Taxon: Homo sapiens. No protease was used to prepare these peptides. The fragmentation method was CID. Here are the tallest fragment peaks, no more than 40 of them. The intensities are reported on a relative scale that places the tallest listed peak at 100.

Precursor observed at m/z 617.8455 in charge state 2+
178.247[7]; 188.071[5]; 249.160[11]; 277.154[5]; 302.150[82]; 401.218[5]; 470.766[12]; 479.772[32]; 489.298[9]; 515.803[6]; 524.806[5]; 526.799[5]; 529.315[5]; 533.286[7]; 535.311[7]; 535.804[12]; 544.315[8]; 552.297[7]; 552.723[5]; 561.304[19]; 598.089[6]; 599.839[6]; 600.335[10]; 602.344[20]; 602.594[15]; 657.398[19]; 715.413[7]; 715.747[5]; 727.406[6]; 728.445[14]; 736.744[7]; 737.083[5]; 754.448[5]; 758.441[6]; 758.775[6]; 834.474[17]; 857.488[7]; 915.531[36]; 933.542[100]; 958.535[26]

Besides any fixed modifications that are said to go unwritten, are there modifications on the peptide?
No modification to report.

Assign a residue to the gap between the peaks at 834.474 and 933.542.
Gap of 99.068 observed, consistent with residue mass 99.068 for valine (V).

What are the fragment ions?
302.150  y2
401.218  y3
529.315  y4
728.445  y6
857.488  y7
958.535  y8
479.772  y8^2
561.304  y9^2
277.154  b2
834.474  b7
933.542  b8
515.803  b9^2
470.766  y8-H2O^2
552.297  y9-H2O^2
915.531  b8-H2O
249.160  a2

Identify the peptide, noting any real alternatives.
  IYTEAKKVPW (secure, 99%)

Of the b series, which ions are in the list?
b2, b7, b8 and b9.